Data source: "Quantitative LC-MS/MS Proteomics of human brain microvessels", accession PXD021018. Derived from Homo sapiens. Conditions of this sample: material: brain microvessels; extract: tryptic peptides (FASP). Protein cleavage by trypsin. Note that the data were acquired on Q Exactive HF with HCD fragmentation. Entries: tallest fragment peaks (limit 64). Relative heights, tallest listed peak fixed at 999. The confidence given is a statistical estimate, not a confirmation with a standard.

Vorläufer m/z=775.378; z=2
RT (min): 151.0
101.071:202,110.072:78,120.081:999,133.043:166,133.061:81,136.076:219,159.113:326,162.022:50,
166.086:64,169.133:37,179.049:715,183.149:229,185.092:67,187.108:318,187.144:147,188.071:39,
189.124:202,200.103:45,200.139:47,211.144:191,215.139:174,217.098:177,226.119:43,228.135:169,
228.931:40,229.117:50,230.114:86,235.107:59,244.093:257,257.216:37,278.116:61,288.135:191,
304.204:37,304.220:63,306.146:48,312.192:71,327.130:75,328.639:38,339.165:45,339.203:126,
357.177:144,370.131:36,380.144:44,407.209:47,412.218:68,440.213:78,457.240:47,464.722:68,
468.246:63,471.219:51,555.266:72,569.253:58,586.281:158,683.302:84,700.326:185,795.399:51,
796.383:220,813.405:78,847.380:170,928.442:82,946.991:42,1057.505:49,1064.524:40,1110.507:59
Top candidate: QTNLENLDQAFSVA
Assignment confidence: almost certain, 99%
Other contenders: none
PTMs: none; Molecular formula: C66H104N18O25; Monoisotopic mass: 1548.7420 Da; Share of listed intensity explained: 39%; Cleavages seen: 7 of 13; Protein: Plectin (PLEC, Q15149); Residues: 350-363; Measured neutral mass: 1548.741 Da; Specificity: one end was not made by the enzyme; Stretches of unproven order: Q1-T2, N3-L4, Q9-S12, V13-A14
Assignments:
101.071:202 a1,110.072:78 n/a,120.081:999 imm. F,133.043:166 n/a,133.061:81 n/a,136.076:219 n/a,159.113:326 n/a,162.022:50 n/a,
166.086:64 n/a,169.133:37 n/a,179.049:715 n/a,183.149:229 n/a,185.092:67 n/a,187.108:318 n/a,187.144:147 n/a,188.071:39 n/a,
189.124:202 y2,200.103:45 n/a,200.139:47 n/a,211.144:191 n/a,215.139:174 n/a,217.098:177 n/a,226.119:43 n/a,228.135:169 n/a,
228.931:40 n/a,229.117:50 n/a,230.114:86 b2,235.107:59 n/a,244.093:257 n/a,257.216:37 n/a,278.116:61 n/a,288.135:191 internal AFS-H2O,
304.204:37 n/a,304.220:63 n/a,306.146:48 internal AFS,312.192:71 n/a,327.130:75 b3-NH3,328.639:38 n/a,339.165:45 internal NLE-H2O,339.203:126 n/a,
357.177:144 internal NLE,370.131:36 n/a,380.144:44 n/a,407.209:47 n/a,412.218:68 n/a,440.213:78 b4-NH3,457.240:47 b4,464.722:68 n/a,
468.246:63 n/a,471.219:51 internal NLEN,555.266:72 n/a,569.253:58 b5-NH3,586.281:158 b5,683.302:84 b6-NH3,700.326:185 b6,795.399:51 b7-H2O,
796.383:220 b7-NH3,813.405:78 b7,847.380:170 n/a,928.442:82 b8,946.991:42 n/a,1057.505:49 n/a,1064.524:40 n/a,1110.507:59 b10-NH3